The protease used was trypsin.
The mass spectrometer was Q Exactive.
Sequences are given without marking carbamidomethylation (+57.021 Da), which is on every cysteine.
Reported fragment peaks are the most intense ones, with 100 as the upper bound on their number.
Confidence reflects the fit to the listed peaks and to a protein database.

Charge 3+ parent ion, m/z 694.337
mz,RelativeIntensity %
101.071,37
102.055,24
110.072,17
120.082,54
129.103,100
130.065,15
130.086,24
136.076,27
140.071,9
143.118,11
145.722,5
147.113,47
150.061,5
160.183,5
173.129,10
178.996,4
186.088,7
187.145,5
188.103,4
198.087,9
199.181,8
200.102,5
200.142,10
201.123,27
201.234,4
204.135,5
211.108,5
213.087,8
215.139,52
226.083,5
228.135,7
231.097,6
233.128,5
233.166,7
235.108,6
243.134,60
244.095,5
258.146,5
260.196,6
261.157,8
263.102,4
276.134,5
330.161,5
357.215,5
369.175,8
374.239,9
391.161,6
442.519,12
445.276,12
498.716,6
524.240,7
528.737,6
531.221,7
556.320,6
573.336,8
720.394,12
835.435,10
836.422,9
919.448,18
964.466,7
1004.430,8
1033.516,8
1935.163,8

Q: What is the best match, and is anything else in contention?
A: ETIKECQDLEDFQANLK, probability 99%

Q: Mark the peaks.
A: 101.071 imm. Q; 102.055 a_1; 120.082 imm. F; 129.103 y_1-18; 130.086 y_1-17; 147.113 y_1; 213.087 b_2-18; 231.097 b_2; 260.196 y_2; 357.215 y_3-17; 374.239 y_3; 391.161 int(DFQ); 445.276 y_4; 573.336 y_5; 720.394 y_6; 835.435 y_7; 964.466 y_8; 1004.430 b_8

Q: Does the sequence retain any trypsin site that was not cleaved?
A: The enzyme failed to cut after K4, giving a count of 1.